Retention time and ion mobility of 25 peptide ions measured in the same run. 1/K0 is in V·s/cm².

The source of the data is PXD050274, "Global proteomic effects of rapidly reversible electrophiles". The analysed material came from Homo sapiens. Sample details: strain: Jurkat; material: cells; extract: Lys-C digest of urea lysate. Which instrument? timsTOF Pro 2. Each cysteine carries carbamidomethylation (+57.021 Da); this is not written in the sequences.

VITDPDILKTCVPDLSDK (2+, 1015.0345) RT 36.2 min; 1/K0 = 1.178
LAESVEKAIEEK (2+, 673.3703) RT 26.1 min; 1/K0 = 1.025
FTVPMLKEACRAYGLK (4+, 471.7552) RT 34.2 min; 1/K0 = 0.827
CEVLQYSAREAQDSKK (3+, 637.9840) RT 21.0 min; 1/K0 = 0.894
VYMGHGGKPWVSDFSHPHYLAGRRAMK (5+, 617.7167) RT 25.4 min; 1/K0 = 0.913
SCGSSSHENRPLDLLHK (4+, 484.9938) RT 22.6 min; 1/K0 = 0.824
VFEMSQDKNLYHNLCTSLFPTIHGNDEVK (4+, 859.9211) RT 38.5 min; 1/K0 = 1.075
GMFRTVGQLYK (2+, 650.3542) RT 28.9 min; 1/K0 = 1.003
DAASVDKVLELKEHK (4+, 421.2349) RT 25.6 min; 1/K0 = 0.712
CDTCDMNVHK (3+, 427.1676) RT 15.3 min; 1/K0 = 0.720
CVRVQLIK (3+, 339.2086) RT 24.1 min; 1/K0 = 0.722
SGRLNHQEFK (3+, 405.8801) RT 13.7 min; 1/K0 = 0.720
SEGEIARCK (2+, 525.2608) RT 12.6 min; 1/K0 = 0.839
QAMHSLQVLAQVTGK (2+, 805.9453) RT 32.2 min; 1/K0 = 1.127
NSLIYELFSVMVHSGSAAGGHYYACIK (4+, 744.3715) RT 51.5 min; 1/K0 = 1.012
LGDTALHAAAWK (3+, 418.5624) RT 26.7 min; 1/K0 = 0.795
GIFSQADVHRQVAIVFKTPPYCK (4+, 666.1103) RT 34.7 min; 1/K0 = 0.897
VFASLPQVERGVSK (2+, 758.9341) RT 29.2 min; 1/K0 = 1.075
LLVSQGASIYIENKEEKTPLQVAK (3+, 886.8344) RT 32.1 min; 1/K0 = 1.094
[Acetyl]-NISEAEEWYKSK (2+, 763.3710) RT 33.3 min; 1/K0 = 1.065
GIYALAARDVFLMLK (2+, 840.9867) RT 46.9 min; 1/K0 = 1.168
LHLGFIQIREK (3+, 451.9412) RT 31.8 min; 1/K0 = 0.775
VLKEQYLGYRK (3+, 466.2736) RT 20.8 min; 1/K0 = 0.797
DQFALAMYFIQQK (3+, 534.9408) RT 47.9 min; 1/K0 = 0.839
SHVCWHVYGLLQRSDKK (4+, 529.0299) RT 26.5 min; 1/K0 = 0.835